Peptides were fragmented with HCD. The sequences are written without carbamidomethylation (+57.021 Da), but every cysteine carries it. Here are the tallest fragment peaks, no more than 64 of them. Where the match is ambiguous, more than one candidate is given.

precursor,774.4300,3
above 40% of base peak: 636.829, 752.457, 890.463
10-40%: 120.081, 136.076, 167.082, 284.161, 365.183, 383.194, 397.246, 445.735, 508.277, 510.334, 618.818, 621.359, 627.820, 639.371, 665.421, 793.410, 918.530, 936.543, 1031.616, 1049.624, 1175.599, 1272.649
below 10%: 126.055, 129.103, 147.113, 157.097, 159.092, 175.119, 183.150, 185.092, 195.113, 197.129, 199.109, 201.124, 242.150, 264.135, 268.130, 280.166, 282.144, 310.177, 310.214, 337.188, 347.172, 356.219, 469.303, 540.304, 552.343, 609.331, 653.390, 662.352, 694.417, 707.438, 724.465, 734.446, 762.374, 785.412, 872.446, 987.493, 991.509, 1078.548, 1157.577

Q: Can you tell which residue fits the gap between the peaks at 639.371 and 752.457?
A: Peak-to-peak difference 113.086; matches leucine or isoleucine (L/I), residue mass 113.084.

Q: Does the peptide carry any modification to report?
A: No, nothing to report.

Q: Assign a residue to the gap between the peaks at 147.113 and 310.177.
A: Gap of 163.064 observed, consistent with residue mass 163.063 for tyrosine (Y).

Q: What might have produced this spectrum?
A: SPVILEIPSLPPSTPPSTPTYK 99%

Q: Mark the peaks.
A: 147.113 (y1), 310.177 (y2), 508.277 (y4), 609.331 (y5), 793.410 (y7), 890.463 (y8), 445.735 (y8 2+), 991.509 (y9), 1078.548 (y10), 1175.599 (y11), 1272.649 (y12), 636.829 (y12 2+), 785.412 (y15 2+), 185.092 (b2), 284.161 (b3), 397.246 (b4), 510.334 (b5), 639.371 (b6), 752.457 (b7), 936.543 (b9), 1049.624 (b10), 129.103 (y1-H2O), 872.446 (y8-H2O), 1157.577 (y11-H2O), 627.820 (y12-H2O 2+), 167.082 (b2-H2O), 621.359 (b6-H2O), 734.446 (b7-H2O), 918.530 (b9-H2O), 1031.616 (b10-H2O), 157.097 (a2), 724.465 (a7), 195.113 (internal-PP), 197.129 (internal-PV), 199.109 (internal-TP), 201.124 (internal-SL), 264.135 (internal-PPS-H2O), 282.144 (internal-PPS), 310.214 (internal-PVI), 356.219 (internal-ILE), 383.194 (internal-PPST), 469.303 (internal-ILEI), 552.343 (internal-PVILE), 665.421 (internal-PVILEI), 136.076 (imm Y)

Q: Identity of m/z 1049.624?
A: m/z 1049.624 is labelled b10, which refers to the first 10 residues (SPVILEIPSL), charge 1+.